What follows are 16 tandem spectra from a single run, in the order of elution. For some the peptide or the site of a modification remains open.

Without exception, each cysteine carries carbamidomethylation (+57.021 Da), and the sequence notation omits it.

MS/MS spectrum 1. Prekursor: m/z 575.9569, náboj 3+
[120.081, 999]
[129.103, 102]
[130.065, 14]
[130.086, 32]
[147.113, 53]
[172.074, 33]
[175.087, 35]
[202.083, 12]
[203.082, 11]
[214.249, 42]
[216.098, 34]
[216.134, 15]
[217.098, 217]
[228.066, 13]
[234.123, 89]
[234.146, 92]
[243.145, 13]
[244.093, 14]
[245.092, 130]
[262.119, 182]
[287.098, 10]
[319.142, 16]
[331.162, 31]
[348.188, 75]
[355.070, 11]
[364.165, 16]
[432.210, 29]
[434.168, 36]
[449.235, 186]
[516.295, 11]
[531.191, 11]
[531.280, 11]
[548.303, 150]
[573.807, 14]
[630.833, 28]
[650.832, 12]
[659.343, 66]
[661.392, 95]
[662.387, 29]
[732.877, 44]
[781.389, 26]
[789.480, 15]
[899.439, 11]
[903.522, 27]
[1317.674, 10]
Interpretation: FNFGNDQNKIVTNSK (prob. 0.75)
Assignments: 120.081 = F immonium, 129.103 = y1-H2O, 130.086 = y1-NH3, 147.113 = y1, 202.083 = int. NS, 216.098 = int. TN, 216.134 = y2-H2O, 234.123 = a2, 234.146 = y2, 243.145 = int. NK, 244.093 = int. DQ, 245.092 = b2-NH3, 262.119 = b2, 287.098 = int. GND, 319.142 = int. NFG, 331.162 = y3-NH3, 348.188 = y3, 432.210 = y4-NH3, 434.168 = int. FGND, 449.235 = y4, 516.295 = y9++, 531.280 = y5-NH3, 548.303 = y5, 573.807 = y10++, 630.833 = y11++, 650.832 = y12-NH3++, 659.343 = y12++, 661.392 = y6, 732.877 = y13++, 789.480 = y7, 903.522 = y8, 1317.674 = y12

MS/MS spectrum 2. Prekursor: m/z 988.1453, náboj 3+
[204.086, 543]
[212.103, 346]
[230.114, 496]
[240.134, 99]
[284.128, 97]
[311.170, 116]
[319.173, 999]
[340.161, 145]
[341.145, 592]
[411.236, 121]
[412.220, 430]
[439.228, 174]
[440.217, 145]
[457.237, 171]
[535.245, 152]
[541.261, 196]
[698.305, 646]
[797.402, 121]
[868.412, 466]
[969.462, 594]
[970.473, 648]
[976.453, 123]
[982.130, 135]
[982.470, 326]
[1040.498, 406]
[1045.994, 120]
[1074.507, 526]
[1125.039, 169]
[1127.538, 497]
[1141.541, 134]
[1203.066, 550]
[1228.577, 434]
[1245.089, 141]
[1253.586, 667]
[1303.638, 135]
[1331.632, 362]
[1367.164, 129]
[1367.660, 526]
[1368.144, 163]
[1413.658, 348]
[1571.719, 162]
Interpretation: no confident match

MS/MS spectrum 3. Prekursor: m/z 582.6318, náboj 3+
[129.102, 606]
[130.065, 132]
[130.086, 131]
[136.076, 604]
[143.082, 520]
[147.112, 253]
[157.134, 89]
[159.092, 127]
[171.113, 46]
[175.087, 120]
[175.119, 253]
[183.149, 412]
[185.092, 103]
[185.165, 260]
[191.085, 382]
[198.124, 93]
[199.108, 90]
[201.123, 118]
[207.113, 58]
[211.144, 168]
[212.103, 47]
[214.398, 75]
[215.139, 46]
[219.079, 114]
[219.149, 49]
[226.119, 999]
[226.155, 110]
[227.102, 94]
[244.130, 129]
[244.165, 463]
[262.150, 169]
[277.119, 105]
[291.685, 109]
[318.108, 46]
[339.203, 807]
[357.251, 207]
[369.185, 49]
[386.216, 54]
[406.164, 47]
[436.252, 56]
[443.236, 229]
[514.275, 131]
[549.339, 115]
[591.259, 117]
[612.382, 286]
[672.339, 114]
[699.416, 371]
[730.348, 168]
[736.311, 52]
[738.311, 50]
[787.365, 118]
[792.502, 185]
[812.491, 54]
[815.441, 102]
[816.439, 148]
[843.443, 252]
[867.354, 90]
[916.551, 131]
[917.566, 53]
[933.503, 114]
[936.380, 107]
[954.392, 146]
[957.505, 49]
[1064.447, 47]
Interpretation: MERLEALIDGTAGPGGR picked at isotope +3 (prob. 0.90)
Formula: C72H123N23O25S | Intensity explained: 14% | Backbone bonds with an ion: 8 of 16 | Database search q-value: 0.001 | Source protein: Sushi domain-containing protein (DPMN_031693, A0A9D4RI95) | Position in protein: 360-376 | Species: Dreissena polymorpha | Order not fixed by the main ion series: M1-A6, G10-T11, P14-G16
Assignments: 175.119 = y1, 369.185 = y4-NH3, 386.216 = y4, 443.236 = y5, 514.275 = y6, 672.339 = y8, 730.348 = b6, 787.365 = y9, 815.441 = a7, 816.439 = a7 isotope, 843.443 = b7

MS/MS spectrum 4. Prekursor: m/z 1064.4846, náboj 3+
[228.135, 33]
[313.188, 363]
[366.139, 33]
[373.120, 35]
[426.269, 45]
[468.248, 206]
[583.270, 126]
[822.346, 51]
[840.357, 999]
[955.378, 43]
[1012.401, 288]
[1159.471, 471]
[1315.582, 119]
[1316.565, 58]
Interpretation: VVNLCNGKNQCSITATN[Deamidated]GVFGDPCDGTYK picked at isotope +1 (prob. 0.30); else VVNLCN[Deamidated]GKNQCSITATNGVFGDPCDGTYK picked at isotope +1 (prob. 0.30); else VVNLCNGKNQCSITATNGVFGDPCDGTYK picked at isotope +2 (prob. 0.20); else VVNLCNGKN[Deamidated]QCSITATNGVFGDPCDGTYK picked at isotope +1 (prob. 0.05)
Source protein: SUEL-type lectin domain-containing protein (DPMN_096339, A0A9D4L9P8) | Position in protein: 332-360 | Species: Dreissena polymorpha
Assignments for the leading candidate: 228.135 = int. NL, 313.188 = b3, 373.120 = int. DPC, 426.269 = b4, 468.248 = y4, 583.270 = y5, 822.346 = y7-H2O, 840.357 = y7, 955.378 = y8, 1012.401 = y9, 1159.471 = y10, 1315.582 = y12

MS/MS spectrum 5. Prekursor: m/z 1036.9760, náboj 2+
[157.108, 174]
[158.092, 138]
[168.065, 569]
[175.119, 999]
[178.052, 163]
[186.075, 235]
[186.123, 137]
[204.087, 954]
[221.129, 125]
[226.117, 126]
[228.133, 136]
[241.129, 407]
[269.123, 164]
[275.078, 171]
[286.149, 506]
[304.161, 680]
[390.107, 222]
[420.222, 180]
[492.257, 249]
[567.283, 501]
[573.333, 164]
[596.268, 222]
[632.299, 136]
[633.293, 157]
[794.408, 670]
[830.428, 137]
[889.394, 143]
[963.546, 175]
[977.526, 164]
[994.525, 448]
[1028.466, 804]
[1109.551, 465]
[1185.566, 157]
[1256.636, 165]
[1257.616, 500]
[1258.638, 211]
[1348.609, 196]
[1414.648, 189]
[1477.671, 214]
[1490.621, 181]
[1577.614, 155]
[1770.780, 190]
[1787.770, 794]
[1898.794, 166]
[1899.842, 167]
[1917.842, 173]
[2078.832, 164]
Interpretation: REPLSPTCMLYEYEER (prob. 0.90)
Formula: C89H137N23O30S2 | Intensity explained: 41% | Backbone bonds with an ion: 7 of 15 | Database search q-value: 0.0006 | Order not fixed by the main ion series: R1-E2, P3-S5, P6-L10, Y13-E14
Assignments: 157.108 = y1-H2O, 158.092 = y1-NH3, 175.119 = y1, 269.123 = b2-NH3, 286.149 = b2, 304.161 = y2, 596.268 = y4, 1028.466 = p-NH3++, 1185.566 = b10, 1348.609 = b11, 1477.671 = b12, 1490.621 = y11, 1770.780 = y14-NH3, 1787.770 = y14, 1898.794 = b15, 1899.842 = y15-NH3

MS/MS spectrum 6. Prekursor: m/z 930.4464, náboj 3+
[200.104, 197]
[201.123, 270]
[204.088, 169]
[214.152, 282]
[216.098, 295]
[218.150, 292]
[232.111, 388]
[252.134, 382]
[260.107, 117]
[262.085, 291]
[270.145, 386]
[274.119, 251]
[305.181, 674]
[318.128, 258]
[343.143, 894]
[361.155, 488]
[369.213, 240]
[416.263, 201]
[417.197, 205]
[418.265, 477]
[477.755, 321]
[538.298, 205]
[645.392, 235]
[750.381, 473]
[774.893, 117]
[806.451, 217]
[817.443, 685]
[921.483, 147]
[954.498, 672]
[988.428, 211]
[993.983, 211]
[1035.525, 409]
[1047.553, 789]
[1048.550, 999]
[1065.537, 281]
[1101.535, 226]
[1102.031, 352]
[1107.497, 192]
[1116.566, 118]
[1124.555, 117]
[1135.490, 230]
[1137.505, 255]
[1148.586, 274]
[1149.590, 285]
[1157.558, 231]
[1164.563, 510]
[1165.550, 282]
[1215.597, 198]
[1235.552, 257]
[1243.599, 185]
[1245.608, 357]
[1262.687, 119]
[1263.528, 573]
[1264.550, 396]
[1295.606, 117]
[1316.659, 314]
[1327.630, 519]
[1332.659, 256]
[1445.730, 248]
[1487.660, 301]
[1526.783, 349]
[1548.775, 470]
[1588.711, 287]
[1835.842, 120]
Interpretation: unknown

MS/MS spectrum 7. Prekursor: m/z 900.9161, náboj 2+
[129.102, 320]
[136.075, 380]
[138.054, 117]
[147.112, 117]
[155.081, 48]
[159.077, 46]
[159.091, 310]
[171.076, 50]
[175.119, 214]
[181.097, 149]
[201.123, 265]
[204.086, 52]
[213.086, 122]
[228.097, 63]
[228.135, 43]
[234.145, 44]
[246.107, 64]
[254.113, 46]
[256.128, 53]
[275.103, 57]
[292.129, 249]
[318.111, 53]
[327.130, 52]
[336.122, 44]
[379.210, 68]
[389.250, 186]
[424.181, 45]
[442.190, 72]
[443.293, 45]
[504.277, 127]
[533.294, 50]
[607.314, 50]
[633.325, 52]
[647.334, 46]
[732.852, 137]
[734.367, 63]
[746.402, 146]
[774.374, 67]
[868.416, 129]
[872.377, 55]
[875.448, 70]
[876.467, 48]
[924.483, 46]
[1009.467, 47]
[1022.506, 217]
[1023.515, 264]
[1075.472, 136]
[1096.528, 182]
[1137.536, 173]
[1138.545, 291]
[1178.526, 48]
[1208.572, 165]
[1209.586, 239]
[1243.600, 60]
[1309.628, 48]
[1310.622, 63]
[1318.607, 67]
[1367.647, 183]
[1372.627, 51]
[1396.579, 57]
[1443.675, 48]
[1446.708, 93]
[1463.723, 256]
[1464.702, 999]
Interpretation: TSM[Oxidation]PGTADFEIEDLTR picked at isotope +2 (prob. 0.99)
Formula: C75H119N19O30S | Intensity explained: 28% | Backbone bonds with an ion: 11 of 15 | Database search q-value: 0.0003 | Source protein: Chitin-binding type-2 domain-containing protein (DPMN_064731, A0A9D4CE42) | Position in protein: 230-245 | Species: Dreissena polymorpha | Order not fixed by the main ion series: T1-M3, P4-G5, L14-T15
Assignments: 171.076 = b2-H2O, 175.119 = y1, 256.128 = int. PGT, 318.111 = b3-H2O, 336.122 = b3, 389.250 = y3, 442.190 = int. PGTAD, 504.277 = y4, 633.325 = y5, 746.402 = y6, 875.448 = y7, 1022.506 = y8, 1023.515 = y8 isotope, 1137.536 = y9, 1138.545 = y9 isotope, 1208.572 = y10, 1309.628 = y11, 1310.622 = y11 isotope

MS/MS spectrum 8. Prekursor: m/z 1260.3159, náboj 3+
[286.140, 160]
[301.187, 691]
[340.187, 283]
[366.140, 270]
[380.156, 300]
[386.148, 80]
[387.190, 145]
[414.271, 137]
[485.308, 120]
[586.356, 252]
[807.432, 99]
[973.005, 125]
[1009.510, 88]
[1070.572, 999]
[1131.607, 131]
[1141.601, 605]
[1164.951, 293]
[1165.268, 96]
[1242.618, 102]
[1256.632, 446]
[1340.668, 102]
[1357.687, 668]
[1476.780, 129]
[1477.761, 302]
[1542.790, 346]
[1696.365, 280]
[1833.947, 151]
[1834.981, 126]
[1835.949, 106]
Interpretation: GLDTPIEVGEVRPIEIDTTQAGKTDAPCQVTAIGPK picked at isotope +2 (prob. 0.55); else GLDTPIEVGEVRPIEIDTTQ[Deamidated]AGKTDAPCQVTAIGPK picked at isotope +1 (prob. 0.35)
Source protein: Uncharacterized protein (DPMN_118122, A0A9D4JN80) | Position in protein: 1444-1479 | Species: Dreissena polymorpha
Assignments for the leading candidate: 286.140 = b3, 301.187 = y3, 340.187 = int. PIE, 386.148 = int. PCQ, 387.190 = b4, 414.271 = y4, 485.308 = y5, 586.356 = y6, 807.432 = y16++, 1009.510 = b19-H2O++, 1070.572 = y10, 1141.601 = y11, 1256.632 = y12, 1340.668 = y13-NH3, 1357.687 = y13, 1542.790 = y15, 1833.947 = b17

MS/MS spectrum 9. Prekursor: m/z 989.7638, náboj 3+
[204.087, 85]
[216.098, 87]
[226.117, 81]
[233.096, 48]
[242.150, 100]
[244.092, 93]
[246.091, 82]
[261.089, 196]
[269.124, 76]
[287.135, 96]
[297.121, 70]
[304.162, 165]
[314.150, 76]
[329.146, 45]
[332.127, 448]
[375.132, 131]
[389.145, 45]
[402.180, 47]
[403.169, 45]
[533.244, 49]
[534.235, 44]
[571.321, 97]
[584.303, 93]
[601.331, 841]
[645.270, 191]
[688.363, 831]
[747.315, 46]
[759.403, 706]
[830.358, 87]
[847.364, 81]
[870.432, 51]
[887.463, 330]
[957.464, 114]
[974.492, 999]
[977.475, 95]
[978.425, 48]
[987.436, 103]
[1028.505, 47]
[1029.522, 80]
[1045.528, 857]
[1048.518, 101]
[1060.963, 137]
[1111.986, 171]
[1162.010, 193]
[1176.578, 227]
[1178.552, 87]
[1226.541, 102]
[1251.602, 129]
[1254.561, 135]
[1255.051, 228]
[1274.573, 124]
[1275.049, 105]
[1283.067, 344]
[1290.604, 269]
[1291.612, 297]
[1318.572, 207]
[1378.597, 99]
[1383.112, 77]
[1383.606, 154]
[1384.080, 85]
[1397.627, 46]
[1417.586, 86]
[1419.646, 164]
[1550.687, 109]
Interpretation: unknown

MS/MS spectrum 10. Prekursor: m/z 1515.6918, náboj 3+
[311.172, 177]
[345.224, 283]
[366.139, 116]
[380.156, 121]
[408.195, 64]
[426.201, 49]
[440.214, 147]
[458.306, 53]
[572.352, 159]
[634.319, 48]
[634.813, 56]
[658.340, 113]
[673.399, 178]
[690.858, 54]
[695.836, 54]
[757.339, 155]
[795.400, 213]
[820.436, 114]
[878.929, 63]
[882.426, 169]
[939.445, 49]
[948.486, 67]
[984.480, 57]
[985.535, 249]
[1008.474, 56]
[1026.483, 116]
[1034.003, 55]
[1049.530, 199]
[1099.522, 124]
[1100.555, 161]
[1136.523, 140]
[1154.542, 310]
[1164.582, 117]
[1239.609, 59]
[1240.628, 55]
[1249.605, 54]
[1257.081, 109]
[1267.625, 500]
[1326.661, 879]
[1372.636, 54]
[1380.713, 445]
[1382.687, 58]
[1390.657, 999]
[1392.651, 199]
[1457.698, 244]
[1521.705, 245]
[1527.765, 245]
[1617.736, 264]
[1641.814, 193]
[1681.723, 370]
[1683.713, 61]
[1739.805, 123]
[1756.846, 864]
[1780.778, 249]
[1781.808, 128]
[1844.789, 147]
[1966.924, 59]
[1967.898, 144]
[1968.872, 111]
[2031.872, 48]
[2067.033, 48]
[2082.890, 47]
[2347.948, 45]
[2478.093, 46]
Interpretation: MYLLHHSGSQILFNDPNVETTDWYCMPEDTQM[Oxidation]TNIIGR picked at isotope +2 (prob. 0.99)
Formula: C197H296N52O64S4 | Intensity explained: 80% | Backbone bonds with an ion: 27 of 37 | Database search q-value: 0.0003 | Source protein: Vitellogenin domain-containing protein (DPMN_192633, A0A9D4BFA6) | Position in protein: 1005-1042 | Species: Dreissena polymorpha | Order not fixed by the main ion series: M1-L3, L4-H5, P16-N17, E19-D22, P27-E28, I36-R38
Assignments: 311.172 = int. PNV, 345.224 = y3, 408.195 = b3, 426.201 = int. DPNV, 440.214 = int. PNVE, 458.306 = y4, 572.352 = y5, 634.319 = b11++, 658.340 = b5, 673.399 = y6, 690.858 = b12++, 695.836 = y12++, 795.400 = b6, 820.436 = y7, 878.929 = b15++, 882.426 = b7, 939.445 = b8, 948.486 = y8, 984.480 = b17++, 1008.474 = b9-H2O, 1026.483 = b9, 1034.003 = b18++, 1049.530 = y9, 1136.523 = b10-H2O, 1154.542 = b10, 1164.582 = y10, 1249.605 = b11-H2O, 1257.081 = b22++, 1267.625 = b11, 1326.661 = y12-CH4SO, 1372.636 = y12-H2O, 1380.713 = b12, 1390.657 = y12, 1457.698 = y13-CH4SO, 1521.705 = y13, 1527.765 = b13, 1617.736 = y14-CH4SO, 1641.814 = b14, 1681.723 = y14, 1739.805 = b15-NH3, 1756.846 = b15, 1844.789 = y15, 2067.033 = b18

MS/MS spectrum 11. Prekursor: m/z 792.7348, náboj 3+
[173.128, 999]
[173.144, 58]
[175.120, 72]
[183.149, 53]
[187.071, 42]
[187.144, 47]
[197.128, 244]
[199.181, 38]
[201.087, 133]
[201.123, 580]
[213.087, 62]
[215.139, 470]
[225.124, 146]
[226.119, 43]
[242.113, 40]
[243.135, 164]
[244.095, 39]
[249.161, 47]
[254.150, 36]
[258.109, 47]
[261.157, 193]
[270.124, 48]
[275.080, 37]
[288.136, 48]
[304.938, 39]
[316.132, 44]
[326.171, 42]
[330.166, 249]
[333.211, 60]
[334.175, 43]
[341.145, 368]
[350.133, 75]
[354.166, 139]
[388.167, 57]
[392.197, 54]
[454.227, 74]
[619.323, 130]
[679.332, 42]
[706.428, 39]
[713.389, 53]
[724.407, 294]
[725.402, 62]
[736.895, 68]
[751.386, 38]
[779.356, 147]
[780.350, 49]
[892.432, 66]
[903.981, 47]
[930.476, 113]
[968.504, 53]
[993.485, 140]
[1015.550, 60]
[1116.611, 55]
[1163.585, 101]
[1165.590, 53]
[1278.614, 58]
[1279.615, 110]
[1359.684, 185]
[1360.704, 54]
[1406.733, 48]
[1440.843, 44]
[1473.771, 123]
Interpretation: SLEWPDQIKDGITLCNLMNK picked at isotope +1 (prob. 0.99)
Formula: C103H167N27O33S2 | Intensity explained: 67% | Backbone bonds with an ion: 12 of 19 | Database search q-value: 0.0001 | Source protein: Calponin-homology (CH) domain-containing protein (DPMN_044802, A0A9D4HZ24) | Position in protein: 31-50 | Species: Dreissena polymorpha | Order not fixed by the main ion series: S1-L2, P5-I8, G11-I12, N16-L17, N19-K20
Assignments: 173.128 = a2, 187.144 = int. IT-CO, 197.128 = int. IT-H2O, 201.123 = b2, 213.087 = int. PD, 215.139 = int. IT, 225.124 = int. LE-H2O, 243.135 = int. LE, 244.095 = int. DQ, 261.157 = y2, 275.080 = int. CN, 288.136 = int. EW-CO, 316.132 = int. EW, 330.166 = b3, 341.145 = int. PDQ, 388.167 = int. LCN, 392.197 = y3, 454.227 = int. PDQI, 619.323 = y5, 751.386 = y13-H2O++, 779.356 = y6, 892.432 = y7, 930.476 = y16++, 993.485 = y8, 1163.585 = y10, 1278.614 = y11, 1279.615 = y11 isotope, 1406.733 = y12

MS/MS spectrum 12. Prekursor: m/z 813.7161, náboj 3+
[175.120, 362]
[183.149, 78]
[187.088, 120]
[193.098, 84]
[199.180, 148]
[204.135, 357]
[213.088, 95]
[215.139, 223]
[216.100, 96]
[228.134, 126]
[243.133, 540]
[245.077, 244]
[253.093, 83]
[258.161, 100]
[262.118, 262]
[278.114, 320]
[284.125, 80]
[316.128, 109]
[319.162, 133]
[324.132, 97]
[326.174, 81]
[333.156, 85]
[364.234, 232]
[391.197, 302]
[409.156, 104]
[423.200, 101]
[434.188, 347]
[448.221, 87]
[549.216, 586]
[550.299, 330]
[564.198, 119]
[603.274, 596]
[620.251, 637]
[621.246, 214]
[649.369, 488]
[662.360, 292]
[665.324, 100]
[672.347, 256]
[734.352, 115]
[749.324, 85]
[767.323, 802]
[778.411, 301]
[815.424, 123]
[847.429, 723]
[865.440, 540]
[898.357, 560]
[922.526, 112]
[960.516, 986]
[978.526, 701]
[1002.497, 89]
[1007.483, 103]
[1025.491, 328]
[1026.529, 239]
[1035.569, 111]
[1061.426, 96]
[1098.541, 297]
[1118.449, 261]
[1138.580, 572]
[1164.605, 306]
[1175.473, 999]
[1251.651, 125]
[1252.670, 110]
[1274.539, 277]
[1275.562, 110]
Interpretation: ILHDAVESLWVGGYMFADDDGK picked at isotope +1 (prob. 0.99)
Formula: C110H160N26O35S | Intensity explained: 59% | Backbone bonds with an ion: 17 of 21 | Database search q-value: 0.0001 | Source protein: C-type lectin domain-containing protein (DPMN_120868, A0A9D4GPR0) | Position in protein: 142-163 | Species: Dreissena polymorpha | Order not fixed by the main ion series: I1-H3, D4-A5, G21-K22
Assignments: 199.180 = a2, 204.135 = y2, 253.093 = int. HD, 278.114 = int. GGY, 319.162 = y3, 324.132 = int. HDA, 364.234 = b3, 409.156 = int. GGYM, 423.200 = int. HDAV, 434.188 = y4, 549.216 = y5, 550.299 = b5, 620.251 = y6, 649.369 = b6, 767.323 = y7, 778.411 = b7, 847.429 = b8-H2O, 865.440 = b8, 898.357 = y8, 960.516 = b9-H2O, 978.526 = b9, 1061.426 = y9, 1118.449 = y10, 1164.605 = b10, 1175.473 = y11, 1274.539 = y12

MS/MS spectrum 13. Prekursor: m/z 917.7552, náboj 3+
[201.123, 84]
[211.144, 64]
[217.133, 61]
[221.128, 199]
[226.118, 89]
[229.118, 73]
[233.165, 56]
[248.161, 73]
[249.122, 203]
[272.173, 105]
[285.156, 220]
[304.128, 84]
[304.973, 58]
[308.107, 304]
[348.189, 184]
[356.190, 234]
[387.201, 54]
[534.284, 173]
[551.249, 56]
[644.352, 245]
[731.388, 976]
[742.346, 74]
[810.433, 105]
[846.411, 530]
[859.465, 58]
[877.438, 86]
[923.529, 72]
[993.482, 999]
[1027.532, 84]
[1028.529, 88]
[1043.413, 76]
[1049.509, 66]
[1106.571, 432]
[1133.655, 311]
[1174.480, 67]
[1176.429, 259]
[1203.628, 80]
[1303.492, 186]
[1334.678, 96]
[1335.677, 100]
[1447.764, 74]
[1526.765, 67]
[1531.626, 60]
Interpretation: VANAPDNSCNMEIDILFDSPQMIR picked at isotope +1 (prob. 0.90)
Formula: C115H184N32O40S3 | Intensity explained: 61% | Backbone bonds with an ion: 12 of 23 | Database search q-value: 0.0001 | Source protein: Chitin-binding type-2 domain-containing protein (DPMN_086255, A0A9D4BL03) | Position in protein: 350-373 | Species: Dreissena polymorpha | Order not fixed by the main ion series: V1-N3, P5-N10, P20-R24
Assignments: 201.123 = int. ID-CO, 226.118 = int. PQ, 229.118 = int. ID, 285.156 = b3, 356.190 = b4, 551.249 = b6-NH3, 644.352 = y5, 731.388 = y6, 846.411 = y7, 993.482 = y8, 1043.413 = b10, 1106.571 = y9, 1174.480 = b11, 1303.492 = b12, 1334.678 = y11, 1335.677 = y11 isotope, 1447.764 = y12, 1531.626 = b14

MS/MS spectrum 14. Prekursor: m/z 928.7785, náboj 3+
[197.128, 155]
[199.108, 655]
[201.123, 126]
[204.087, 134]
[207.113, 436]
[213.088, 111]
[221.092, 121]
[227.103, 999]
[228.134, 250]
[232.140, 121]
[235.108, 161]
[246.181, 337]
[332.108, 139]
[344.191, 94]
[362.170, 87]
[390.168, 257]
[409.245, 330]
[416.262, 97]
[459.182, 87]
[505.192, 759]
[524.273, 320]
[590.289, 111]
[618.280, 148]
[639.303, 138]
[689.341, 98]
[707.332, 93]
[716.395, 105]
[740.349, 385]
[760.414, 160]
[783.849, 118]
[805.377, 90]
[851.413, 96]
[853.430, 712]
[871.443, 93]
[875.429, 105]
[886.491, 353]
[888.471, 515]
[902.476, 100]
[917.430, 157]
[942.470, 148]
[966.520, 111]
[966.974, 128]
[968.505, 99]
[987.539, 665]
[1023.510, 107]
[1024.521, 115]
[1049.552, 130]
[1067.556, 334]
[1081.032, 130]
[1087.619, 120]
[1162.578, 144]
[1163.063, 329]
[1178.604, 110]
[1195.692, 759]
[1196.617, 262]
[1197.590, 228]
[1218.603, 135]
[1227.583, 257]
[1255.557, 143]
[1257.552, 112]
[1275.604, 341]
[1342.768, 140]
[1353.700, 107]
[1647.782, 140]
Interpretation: FSPEYDIVSVDSAGVETIITDDYVK plus a sodium ion in place of a proton (+21.982 Da), site not determined (prob. 0.90)
Source protein: Uncharacterized protein (DPMN_108715, A0A9D4K9F4) | Position in protein: 851-875 | Species: Dreissena polymorpha
Assignments: 207.113 = a2, 228.134 = int. AGV, 235.108 = b2, 246.181 = y2, 332.108 = int. TDD, 362.170 = y6-NH3++, 390.168 = int. PEY, 409.245 = y3, 505.192 = int. PEYD, 524.273 = y4, 590.289 = y10-NH3++, 618.280 = int. PEYDI, 639.303 = y5, 740.349 = y6, 853.430 = y7, 917.430 = y17++, 966.520 = y8, 966.974 = y18++, 1023.510 = y19++, 1049.552 = y9-H2O, 1067.556 = y9, 1081.032 = y20++, 1162.578 = y21++, 1178.604 = y10-H2O, 1196.617 = y10, 1275.604 = y23++, 1647.782 = y15

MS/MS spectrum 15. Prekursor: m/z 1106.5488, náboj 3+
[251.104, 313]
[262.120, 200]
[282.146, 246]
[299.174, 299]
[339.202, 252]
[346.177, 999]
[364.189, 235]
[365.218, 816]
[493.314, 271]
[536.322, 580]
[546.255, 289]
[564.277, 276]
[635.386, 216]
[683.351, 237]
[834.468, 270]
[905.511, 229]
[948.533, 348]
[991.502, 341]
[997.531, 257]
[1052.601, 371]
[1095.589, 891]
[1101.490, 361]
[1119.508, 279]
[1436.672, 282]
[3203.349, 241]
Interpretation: YSLVGYYDGTPTTYTIEGQLFNQAVK[Carbamyl]FAK (prob. 0.40)
Assignments: 251.104 = b2, 262.120 = int. FN, 299.174 = int. GQL, 346.177 = b3-H2O, 364.189 = b3, 365.218 = y3, 536.322 = y4, 635.386 = y5, 683.351 = b6, 834.468 = y7, 948.533 = y8, 1095.589 = y9, 1101.490 = b10-H2O, 1119.508 = b10

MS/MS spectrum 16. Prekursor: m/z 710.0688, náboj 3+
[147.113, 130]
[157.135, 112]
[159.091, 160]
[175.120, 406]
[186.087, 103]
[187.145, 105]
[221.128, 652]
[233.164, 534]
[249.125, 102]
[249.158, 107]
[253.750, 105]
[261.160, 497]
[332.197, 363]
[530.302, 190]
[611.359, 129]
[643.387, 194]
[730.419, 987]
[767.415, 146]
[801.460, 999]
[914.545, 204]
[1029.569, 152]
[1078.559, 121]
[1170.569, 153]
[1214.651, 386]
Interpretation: LFALANK[Carbamyl]IGQDLASLNIQR (prob. 0.90)
Formula: C94H158N28O28 | Intensity explained: 71% | Backbone bonds with an ion: 10 of 18 | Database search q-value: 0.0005 | Source protein: Peroxidasin (DPMN_039541, A0A9D4CW58) | Position in protein: 689-707 | Species: Dreissena polymorpha | Order not fixed by the main ion series: L1-F2, L4-K7, G9-Q10, L12-A13, N16-Q18
Assignments: 175.120 = y1, 186.087 = int. AN, 233.164 = a2, 261.160 = b2, 332.197 = b3, 530.302 = y4, 643.387 = y5, 730.419 = y6, 801.460 = b7, 914.545 = b8, 1029.569 = y9, 1214.651 = b11

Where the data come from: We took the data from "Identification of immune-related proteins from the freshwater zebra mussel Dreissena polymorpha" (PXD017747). Species of origin: Dreissena polymorpha. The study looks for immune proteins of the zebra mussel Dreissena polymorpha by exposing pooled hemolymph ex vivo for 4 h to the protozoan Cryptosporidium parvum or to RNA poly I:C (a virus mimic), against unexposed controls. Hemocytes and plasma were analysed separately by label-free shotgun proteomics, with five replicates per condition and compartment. Digest: trypsin. MS used: Q Exactive HF.